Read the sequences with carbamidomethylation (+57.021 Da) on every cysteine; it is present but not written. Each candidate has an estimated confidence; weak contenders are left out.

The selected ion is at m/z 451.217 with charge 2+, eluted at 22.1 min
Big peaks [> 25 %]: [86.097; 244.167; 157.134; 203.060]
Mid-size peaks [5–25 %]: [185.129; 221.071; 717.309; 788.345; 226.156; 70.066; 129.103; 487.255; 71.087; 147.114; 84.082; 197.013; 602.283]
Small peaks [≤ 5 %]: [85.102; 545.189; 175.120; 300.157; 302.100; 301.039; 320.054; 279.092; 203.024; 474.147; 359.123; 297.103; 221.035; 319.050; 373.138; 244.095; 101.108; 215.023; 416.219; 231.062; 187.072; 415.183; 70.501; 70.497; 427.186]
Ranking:
1) LADDAGDPK [0.99]
PTMs: none | Calculated mass: 900.4189 Da | Share of listed intensity explained: 78% | Cleavages seen: 7 of 8 | Neutral mass: 900.419 Da
Peak labels:
- 86.097: L/I immonium
- 244.167: y2
- 157.134: a2
- 185.129: b2
- 717.309: y7
- 788.345: y8
- 226.156: y2-18
- 70.066: P immonium
- 129.103: y1-18
- 487.255: y5
- 147.114: y1
- 84.082: K-17 immonium
- 602.283: y6
- 300.157: b3
- 302.100: internal ADD
- 359.123: internal DDAG
- 373.138: internal ADDA
- 244.095: internal DAG
- 101.108: K immonium
- 416.219: y4
- 231.062: internal DD
- 187.072: internal AD
- 415.183: b4

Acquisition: The protease here was trypsin. Mass spectrometer: Q Exactive.